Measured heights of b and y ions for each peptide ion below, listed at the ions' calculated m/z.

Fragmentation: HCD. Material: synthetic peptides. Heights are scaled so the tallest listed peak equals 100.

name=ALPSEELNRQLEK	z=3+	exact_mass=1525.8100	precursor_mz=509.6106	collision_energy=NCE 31
m/z;rel. int.;Ion
147.113;26;y1
185.128;17;b2
276.155;7;y2
282.181;1;b3
369.213;1;b4
389.239;7;y3
394.225;1;y6++
450.767;4;y7++
515.288;2;y8++
517.298;1;y4
579.809;6;y9++
623.325;33;y10++
626.338;1;b11++
671.852;100;y11++
673.399;1;y5
728.394;2;y12++
787.442;1;y6
854.425;1;b8
900.526;2;y7
1029.569;1;y8
1158.611;3;y9
1245.643;2;y10

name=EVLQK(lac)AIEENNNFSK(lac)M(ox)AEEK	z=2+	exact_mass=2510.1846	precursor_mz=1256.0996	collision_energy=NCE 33
m/z;rel. int.;Ion
147.113;19;y1
229.118;100;b2
276.155;45;y2
342.202;27;b3
405.198;24;y3
470.261;35;b4
476.235;55;y4
623.271;57;y5
670.377;26;b5
741.414;25;b6
823.387;24;y6
910.419;34;y7

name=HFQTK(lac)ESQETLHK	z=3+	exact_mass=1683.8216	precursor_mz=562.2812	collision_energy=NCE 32
m/z;rel. int.;Ion
147.113;83;y1
249.655;3;y4++
284.172;95;y2
285.135;89;b2
357.682;40;b5++
378.206;19;y6++
397.256;32;y3
413.193;54;b3
421.722;31;y7++
465.719;8;b7++
486.243;12;y8++
498.303;48;y4
514.241;78;b4
529.749;6;b8++
586.301;42;y9++
594.270;10;b9++
627.346;86;y5
636.825;7;y10++
644.794;6;b10++
714.357;92;b5
755.405;29;y6
769.865;2;b12++
774.389;2;y12++
842.437;97;y7
843.400;100;b6
930.432;21;b7
971.479;52;y8
1058.490;2;b8
1171.595;7;y9
1187.533;2;b9
1272.643;3;y10
1401.664;1;b11

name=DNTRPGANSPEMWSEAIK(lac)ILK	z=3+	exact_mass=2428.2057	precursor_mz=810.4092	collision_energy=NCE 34
m/z;rel. int.;Ion
147.113;36;y1
230.077;11;b2
260.197;26;y2
373.281;18;y3
457.210;16;b9++
487.226;35;b4
505.736;7;b10++
570.257;14;b11++
573.397;40;y4
686.481;33;y5
712.337;8;b7
728.817;10;b13++
757.518;40;y6
826.380;22;b8
886.561;43;y7
913.412;64;b9
973.593;100;y8
1139.508;78;b11
1159.672;50;y9
1270.548;50;b12
1290.713;16;y10
1456.627;7;b13

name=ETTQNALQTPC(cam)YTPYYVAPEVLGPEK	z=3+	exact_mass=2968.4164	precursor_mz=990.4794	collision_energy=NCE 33
m/z;rel. int.;Ion
147.113;12;y1
231.098;8;b2
373.208;15;y3
430.230;42;y4
434.742;7;y8++
543.314;28;y5
642.382;17;y6
645.284;13;b6
758.368;6;b7
771.425;7;y7
868.477;100;y8
886.427;8;b8
939.515;75;y9
987.474;13;b9
1038.583;37;y10
1201.646;32;y11
1364.710;10;y12
1461.762;64;y13
1562.810;6;y14

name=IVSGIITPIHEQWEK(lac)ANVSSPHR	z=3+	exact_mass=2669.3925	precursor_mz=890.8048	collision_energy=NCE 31
m/z;rel. int.;Ion
175.119;100;y1
213.160;45;b2
292.151;1;y5++
300.192;3;b3
357.213;35;b4
409.231;12;y3
470.297;15;b5
496.263;12;y4
516.316;3;b10++
583.295;19;y5
583.381;3;b6
682.363;10;y6
684.429;1;b7
796.406;14;y7
820.395;5;y13++
867.443;18;y8
888.924;6;y14++
993.993;10;y16++
1044.516;13;y17++
1067.559;16;y9
1101.059;4;y18++
1131.592;1;b20++
1157.601;4;y19++
1160.667;1;b11
1186.111;2;y20++
1196.602;4;y10
1229.627;4;y21++
1288.726;1;b12
1382.681;6;y11
1510.740;4;y12
1776.841;1;y14

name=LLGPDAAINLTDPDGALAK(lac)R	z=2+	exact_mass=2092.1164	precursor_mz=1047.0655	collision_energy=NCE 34
m/z;rel. int.;Ion
175.119;13;y1
227.175;2;b2
284.197;2;b3
375.235;4;y2
446.272;5;y3
496.277;1;b5
559.356;4;y4
567.314;1;b6
630.393;1;y5
638.351;6;b7
687.415;50;y6
751.435;1;b8
802.442;2;y7
865.478;1;b9
899.495;100;y8
1014.521;8;y9
1115.569;15;y10
1228.653;9;y11
1342.696;22;y12
1455.780;11;y13
1526.817;7;y14
1597.854;2;y15
1712.881;1;y16
1866.956;1;y18

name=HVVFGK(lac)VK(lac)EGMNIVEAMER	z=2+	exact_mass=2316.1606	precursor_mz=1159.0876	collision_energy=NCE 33
m/z;rel. int.;Ion
175.119;21;y1
237.135;100;b2
304.162;6;y2
336.203;50;b3
435.202;6;y3
483.271;15;b4
506.239;28;y4
540.293;10;b5
635.282;18;y5
734.350;15;y6
740.409;33;b6
792.416;3;b13++
839.477;23;b7
847.434;8;y7
961.477;11;y8
1039.594;10;b8
1092.518;7;y9
1149.539;55;y10
1168.636;9;b9
1278.582;37;y11
1356.698;3;b11
1470.741;6;b12
1478.698;58;y12
1577.766;35;y13
1583.825;3;b13
1777.882;8;y14
1834.904;35;y15
1981.972;31;y16

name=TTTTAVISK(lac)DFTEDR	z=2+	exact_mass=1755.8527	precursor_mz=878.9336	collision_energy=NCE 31
m/z;rel. int.;Ion
175.119;44;y1
203.103;25;b2
290.146;12;y2
304.150;3;b3
405.198;6;b4
419.188;13;y3
476.235;20;b5
488.271;1;b9++
491.727;1;y7++
520.236;17;y4
535.243;1;y8++
575.304;13;b6
591.786;1;y9++
641.320;1;y10++
667.305;24;y5
688.388;1;b7
727.362;3;y12++
734.364;1;b13++
775.420;2;b8
782.332;20;y6
828.410;1;y14++
982.448;28;y7
1069.480;100;y8
1182.564;97;y9
1237.631;1;b11
1281.632;64;y10
1352.669;19;y11
1453.717;13;y12
1467.721;1;b13
1554.765;7;y13
1655.812;1;y14

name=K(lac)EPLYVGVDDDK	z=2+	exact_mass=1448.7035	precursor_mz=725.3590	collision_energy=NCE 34
m/z;rel. int.;Ion
147.113;29;y1
262.140;24;y2
330.166;36;b2
427.219;6;b3
492.194;16;y4
537.279;22;b9++
560.780;15;y10++
591.262;11;y5
648.284;49;y6
747.352;42;y7
910.415;62;y8
1023.499;22;y9
1120.552;100;y10

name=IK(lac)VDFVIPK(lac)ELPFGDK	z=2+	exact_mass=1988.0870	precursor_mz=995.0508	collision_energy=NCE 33
m/z;rel. int.;Ion
147.113;2;y1
262.140;1;y2
314.207;52;b2
319.161;7;y3
413.276;14;b3
466.230;3;y4
528.303;8;b4
551.793;2;y9++
563.282;75;y5
608.335;1;y10++
657.371;2;b10++
675.371;12;b5
676.366;21;y6
762.440;1;b12++
774.440;8;b6
805.409;9;y7
887.524;1;b7
1005.525;4;y8
1102.578;100;y9
1215.662;29;y10
1313.735;1;b10
1314.730;9;y11
1461.799;6;y12
1576.826;8;y13
1675.894;9;y14